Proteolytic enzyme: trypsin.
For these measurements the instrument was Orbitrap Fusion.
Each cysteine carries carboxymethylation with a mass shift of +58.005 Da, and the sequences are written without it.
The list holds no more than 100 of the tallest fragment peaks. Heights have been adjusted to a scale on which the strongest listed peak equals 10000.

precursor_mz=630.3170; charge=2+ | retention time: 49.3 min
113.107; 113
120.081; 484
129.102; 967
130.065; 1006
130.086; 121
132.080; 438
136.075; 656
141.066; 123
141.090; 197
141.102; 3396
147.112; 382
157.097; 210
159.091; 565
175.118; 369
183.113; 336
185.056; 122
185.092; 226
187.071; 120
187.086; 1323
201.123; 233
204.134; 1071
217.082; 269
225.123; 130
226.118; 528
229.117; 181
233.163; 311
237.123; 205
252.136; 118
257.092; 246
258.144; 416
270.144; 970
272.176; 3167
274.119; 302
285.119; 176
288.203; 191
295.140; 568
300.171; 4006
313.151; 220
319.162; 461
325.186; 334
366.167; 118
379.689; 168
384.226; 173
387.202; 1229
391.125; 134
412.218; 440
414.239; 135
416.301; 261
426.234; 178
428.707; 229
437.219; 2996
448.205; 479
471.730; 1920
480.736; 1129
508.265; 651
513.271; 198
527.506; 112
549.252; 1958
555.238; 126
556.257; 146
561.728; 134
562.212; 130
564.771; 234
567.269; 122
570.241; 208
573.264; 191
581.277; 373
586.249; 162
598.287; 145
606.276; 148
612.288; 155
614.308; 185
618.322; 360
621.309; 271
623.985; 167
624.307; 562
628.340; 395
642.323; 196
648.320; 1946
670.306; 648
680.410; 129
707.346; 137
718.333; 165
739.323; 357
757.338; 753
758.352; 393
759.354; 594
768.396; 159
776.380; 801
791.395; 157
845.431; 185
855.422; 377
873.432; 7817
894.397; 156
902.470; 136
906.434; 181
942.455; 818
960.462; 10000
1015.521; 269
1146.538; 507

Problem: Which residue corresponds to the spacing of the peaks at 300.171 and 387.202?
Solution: The gap amounts to 87.031; the matching residue is serine (S) at residue mass 87.032.

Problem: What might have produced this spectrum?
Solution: LWSPQVTEDGK, 99%

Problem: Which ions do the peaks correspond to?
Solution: 147.11 y1+, 204.13 y2+, 319.16 y3+, 448.21 y4+, 549.25 y5+, 648.32 y6+, 776.38 y7+, 873.43 y8+, 437.22 y8++, 960.46 y9+, 480.74 y9++, 1146.54 y10+, 300.17 b2+, 387.20 b3+, 129.10 y1-H2O+, 130.09 y1-NH3+, 759.35 y7-NH3+, 379.69 y7-H2O++, 855.42 y8-H2O+, 428.71 y8-NH3++, 942.46 y9-H2O+, 471.73 y9-H2O++, 564.77 y10-H2O++, 272.18 a2+, 621.31 p-H2O++, 157.10 int(SP-CO), 183.11 int(VT-H2O), 185.09 int(SP), 201.12 int(VT), 226.12 int(PQ), 274.12 int(WS), 295.14 int(SPQ-H2O), 313.15 int(SPQ), 325.19 int(PQV), 412.22 int(SPQV), 426.23 int(PQVT), 670.31 int(PQVTED), 159.09 immonium W

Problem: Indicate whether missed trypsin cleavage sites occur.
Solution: None.

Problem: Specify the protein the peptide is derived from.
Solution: PDZ and LIM domain protein 3 (PDLIM3, Q6QGC0), residues 87 to 97; the same sequence is also encoded elsewhere (other genes: 3).